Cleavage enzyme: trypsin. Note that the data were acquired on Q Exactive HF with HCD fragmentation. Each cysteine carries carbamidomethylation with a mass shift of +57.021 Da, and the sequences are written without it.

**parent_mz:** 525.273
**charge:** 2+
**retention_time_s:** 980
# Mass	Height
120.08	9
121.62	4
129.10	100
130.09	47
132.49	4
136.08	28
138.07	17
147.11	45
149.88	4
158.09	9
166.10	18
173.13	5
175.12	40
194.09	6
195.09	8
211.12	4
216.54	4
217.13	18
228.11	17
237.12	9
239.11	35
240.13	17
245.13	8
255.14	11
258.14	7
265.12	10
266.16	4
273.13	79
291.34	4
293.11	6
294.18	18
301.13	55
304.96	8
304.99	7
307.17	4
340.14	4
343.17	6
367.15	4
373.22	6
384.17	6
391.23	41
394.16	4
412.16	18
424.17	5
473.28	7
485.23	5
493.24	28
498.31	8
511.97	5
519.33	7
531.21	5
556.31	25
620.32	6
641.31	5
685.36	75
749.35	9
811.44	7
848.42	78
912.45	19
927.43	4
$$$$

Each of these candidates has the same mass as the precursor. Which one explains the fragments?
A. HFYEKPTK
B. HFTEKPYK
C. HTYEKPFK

HTYEKPFK, choice C. Matching the b and y ions to the spectrum gives 1 for A, 1 for B and 7 for C.

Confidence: almost certain, 99%
Fragment annotation: immonium F = 120.08; y1-H2O = 129.10; y1-NH3 = 130.09; immonium Y = 136.08; y1 = 147.11; a2 = 211.12; b2 = 239.11; y2 = 294.18; y3-H2O = 373.22; b3-H2O = 384.17; y3 = 391.23; int. TYE = 394.16; y4 = 519.33; b4 = 531.21; b5-H2O = 641.31; y6 = 811.44